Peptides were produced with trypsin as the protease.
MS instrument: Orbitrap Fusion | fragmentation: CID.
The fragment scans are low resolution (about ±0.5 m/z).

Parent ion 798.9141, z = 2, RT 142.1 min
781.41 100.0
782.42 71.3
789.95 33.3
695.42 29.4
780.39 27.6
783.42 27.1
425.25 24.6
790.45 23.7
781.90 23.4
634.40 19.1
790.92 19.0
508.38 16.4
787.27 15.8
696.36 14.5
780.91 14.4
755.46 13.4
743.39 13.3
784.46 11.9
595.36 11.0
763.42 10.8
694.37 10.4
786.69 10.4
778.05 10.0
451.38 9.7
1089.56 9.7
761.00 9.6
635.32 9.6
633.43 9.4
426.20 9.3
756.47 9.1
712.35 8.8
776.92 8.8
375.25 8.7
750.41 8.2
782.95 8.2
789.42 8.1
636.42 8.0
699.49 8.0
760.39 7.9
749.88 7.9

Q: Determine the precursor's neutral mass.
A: Result 1595.814 Da; calc: (m/z − 1.00728) × 2.

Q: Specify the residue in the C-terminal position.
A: Lysine, i.e. K.

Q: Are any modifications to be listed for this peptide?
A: Yes, the peptide bears acetylation on the N-terminus and an iTRAQ 8-plex tag on K12.

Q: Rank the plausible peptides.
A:
- [Acetyl]-MEEVVIAGMSGK[iTRAQ8plex] (prob. 99%)

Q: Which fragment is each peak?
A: 789.95 [precursor-H2O++], 783.42 [y5], 508.38 [y2], 743.39 [b6], 784.46 [y5 13C], 595.36 [y3], 451.38 [y1], 1089.56 [b10]

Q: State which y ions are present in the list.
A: y1, y2, y3 and y5.

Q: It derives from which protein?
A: Fatty acid synthase (Fasn, P12785), residues 1 to 12.

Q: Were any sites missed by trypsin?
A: No.